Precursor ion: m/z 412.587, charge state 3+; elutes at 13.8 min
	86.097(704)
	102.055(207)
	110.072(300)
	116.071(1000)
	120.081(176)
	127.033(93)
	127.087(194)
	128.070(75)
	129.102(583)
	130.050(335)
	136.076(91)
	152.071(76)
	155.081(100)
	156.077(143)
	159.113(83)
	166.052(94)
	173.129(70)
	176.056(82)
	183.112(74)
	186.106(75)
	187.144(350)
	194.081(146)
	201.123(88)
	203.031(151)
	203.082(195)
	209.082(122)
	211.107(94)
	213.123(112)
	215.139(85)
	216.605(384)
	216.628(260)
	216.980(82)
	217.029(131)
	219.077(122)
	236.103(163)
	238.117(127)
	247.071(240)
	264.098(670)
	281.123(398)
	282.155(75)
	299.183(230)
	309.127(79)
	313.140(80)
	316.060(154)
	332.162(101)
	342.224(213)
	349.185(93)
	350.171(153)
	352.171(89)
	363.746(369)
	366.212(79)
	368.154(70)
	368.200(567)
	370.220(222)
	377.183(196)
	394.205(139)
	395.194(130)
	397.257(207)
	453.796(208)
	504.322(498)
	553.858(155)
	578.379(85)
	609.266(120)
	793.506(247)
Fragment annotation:
578.379,y4
793.506,y6 +SK
397.257,y6²⁺
453.796,y7²⁺ +I
504.322,y8²⁺ +T
553.858,y9²⁺ +V
130.050,b1 +[Acetyl]-S
211.107,b2-H2O
102.055,a1
201.123,a2
86.097,imm(L/I)
120.081,imm(F)
What it could be:
1. [Acetyl]-SVTISKKRKF, firm, 98%
Theoretical neutral mass: 1234.7398 Da
Backbone bonds with an ion: 5 of 9
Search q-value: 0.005
Taxon: Hermetia illucens

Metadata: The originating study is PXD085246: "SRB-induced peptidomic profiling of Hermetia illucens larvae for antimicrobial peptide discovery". Taxon: Hermetia illucens. The sample: material: whole larvae; time: fifth-instar larvae, 24 h after challenge; treatment: untreated control; extract: 8 M urea lysate, ultrafiltration filtrate (peptides). The peptides were not produced by a protease digestion step. Acquisition: HCD on Q Exactive HF-X.